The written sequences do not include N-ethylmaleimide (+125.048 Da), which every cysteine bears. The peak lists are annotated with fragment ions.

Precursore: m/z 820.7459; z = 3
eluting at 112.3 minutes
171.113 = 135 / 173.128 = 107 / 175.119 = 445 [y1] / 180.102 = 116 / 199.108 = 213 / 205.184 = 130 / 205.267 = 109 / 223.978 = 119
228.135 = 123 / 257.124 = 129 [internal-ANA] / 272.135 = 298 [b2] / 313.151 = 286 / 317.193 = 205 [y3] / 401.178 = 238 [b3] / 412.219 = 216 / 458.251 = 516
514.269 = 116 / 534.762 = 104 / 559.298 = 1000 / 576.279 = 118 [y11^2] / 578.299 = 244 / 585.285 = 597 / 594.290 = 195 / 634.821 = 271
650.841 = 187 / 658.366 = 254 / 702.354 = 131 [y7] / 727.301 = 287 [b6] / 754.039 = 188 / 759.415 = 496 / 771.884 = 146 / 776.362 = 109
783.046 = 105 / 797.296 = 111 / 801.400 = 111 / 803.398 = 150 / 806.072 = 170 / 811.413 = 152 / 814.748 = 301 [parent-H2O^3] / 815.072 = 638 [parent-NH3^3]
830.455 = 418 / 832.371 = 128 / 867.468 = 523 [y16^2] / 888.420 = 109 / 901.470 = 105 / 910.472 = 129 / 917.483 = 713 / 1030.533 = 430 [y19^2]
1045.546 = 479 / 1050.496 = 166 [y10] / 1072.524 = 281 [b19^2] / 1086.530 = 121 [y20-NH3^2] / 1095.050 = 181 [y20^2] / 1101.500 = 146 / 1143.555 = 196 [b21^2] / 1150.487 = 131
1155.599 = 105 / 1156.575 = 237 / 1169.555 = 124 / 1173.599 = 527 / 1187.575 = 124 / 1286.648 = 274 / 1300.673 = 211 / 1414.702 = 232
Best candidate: RDEPNDRIISITGYQANAEAAR [probable, 90%]
Mods: none; Error: +0.2 ppm; Intensity explained: 30%; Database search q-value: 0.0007; Species: Drosophila melanogaster; Order not shown by the fragments: R1-D2, P4-D6, R7-I11, G13-Q15, A16-E19

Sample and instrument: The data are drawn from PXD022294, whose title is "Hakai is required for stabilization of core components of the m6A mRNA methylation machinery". Organism: Drosophila melanogaster. The sample: strain: S2R+; material: cells; genotype: control knockdown (lacZ dsRNA). The protease used was trypsin. Mass spectrometer Q Exactive Plus, fragmentation HCD.